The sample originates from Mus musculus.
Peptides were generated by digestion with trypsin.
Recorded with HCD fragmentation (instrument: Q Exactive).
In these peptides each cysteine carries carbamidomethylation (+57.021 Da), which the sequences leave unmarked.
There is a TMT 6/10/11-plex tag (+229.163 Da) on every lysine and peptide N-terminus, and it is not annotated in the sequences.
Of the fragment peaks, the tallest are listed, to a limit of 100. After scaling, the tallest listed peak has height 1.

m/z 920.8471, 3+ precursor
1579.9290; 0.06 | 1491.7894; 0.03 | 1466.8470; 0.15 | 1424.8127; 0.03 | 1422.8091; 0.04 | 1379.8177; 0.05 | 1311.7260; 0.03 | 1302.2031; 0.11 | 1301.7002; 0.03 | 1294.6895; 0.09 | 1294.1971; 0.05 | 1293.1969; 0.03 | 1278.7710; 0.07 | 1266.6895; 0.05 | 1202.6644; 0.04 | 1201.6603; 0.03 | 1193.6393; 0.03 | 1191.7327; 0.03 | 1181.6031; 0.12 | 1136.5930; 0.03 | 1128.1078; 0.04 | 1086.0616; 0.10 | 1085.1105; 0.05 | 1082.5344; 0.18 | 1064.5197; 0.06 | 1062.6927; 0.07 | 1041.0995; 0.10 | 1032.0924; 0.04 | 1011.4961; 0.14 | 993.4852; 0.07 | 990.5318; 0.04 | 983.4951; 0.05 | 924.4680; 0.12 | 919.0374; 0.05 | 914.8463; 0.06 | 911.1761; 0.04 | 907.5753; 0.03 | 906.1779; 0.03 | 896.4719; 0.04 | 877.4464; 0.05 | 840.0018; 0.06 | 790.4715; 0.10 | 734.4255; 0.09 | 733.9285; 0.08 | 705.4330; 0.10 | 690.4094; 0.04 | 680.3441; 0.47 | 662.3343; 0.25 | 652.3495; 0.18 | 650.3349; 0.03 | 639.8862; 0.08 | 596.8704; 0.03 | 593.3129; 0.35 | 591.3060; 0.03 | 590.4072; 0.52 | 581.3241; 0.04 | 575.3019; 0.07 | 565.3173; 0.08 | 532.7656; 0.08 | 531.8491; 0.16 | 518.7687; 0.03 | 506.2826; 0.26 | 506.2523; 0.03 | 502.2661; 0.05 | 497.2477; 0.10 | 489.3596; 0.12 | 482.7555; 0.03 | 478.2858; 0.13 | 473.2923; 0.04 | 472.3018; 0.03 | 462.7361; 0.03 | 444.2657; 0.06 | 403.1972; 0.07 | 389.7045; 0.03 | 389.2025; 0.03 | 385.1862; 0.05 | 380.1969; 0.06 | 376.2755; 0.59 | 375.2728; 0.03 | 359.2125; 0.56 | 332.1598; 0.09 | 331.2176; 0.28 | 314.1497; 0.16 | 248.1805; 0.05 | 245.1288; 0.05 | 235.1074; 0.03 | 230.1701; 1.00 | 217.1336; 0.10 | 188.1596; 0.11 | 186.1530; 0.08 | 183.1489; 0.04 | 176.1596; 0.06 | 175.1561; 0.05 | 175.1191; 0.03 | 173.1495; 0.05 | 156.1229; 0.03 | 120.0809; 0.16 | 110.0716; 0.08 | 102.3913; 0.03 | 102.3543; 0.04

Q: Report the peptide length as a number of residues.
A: The peptide is 19 residues long.

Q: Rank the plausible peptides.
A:
  EFSSPFSAVISTSEKDTIK, probability 99%

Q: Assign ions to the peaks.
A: [(230.1701, "cleaved tag"), (376.2755, "y1"), (359.2125, "b1"), (590.4072, "y3"), (680.3441, "b4"), (593.3129, "b3"), (331.2176, "a1"), (506.2826, "b2"), (662.3343, "b4-H2O"), (1082.5344, "b8"), (652.3495, "a4"), (314.1497, "internal SPF-H2O"), (531.8491, "y5++"), (120.0809, "F immonium"), (1466.8470, "y9"), (1011.4961, "b7"), (478.2858, "a2"), (1181.6031, "b9"), (489.3596, "y2"), (924.4680, "b6"), (705.4330, "y4"), (1086.0616, "b16++"), (217.1336, "internal PF-CO"), (790.4715, "y10++"), (1041.0995, "y15++"), (1294.6895, "b10"), (734.4255, "y9++ iso1"), (332.1598, "internal SPF"), (733.9285, "y9++"), (565.3173, "a3"), (639.8862, "y7++"), (575.3019, "b3-H2O"), (1062.6927, "y5"), (993.4852, "b7-H2O"), (1278.7710, "y7"), (403.1972, "internal PFSA"), (914.8463, "precursor-H2O+++"), (1579.9290, "y10"), (840.0018, "y11++"), (1064.5197, "b8-H2O"), (502.2661, "internal PFSAV"), (245.1288, "internal PF"), (919.0374, "y13++"), (1266.6895, "a10"), (1379.8177, "y8"), (1032.0924, "y15-H2O++"), (690.4094, "y8++"), (896.4719, "a6"), (473.2923, "internal KD"), (1201.6603, "y18++"), (1136.5930, "b17++"), (389.2025, "internal ISTS"), (1191.7327, "y6"), (235.1074, "internal FS")]

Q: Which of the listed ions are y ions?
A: y1, y2, y3, y4, y5, y6, y7, y8, y9, y10, y11, y13, y15 and y18.

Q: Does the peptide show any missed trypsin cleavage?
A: No cut occurred after K15, so the count is 1.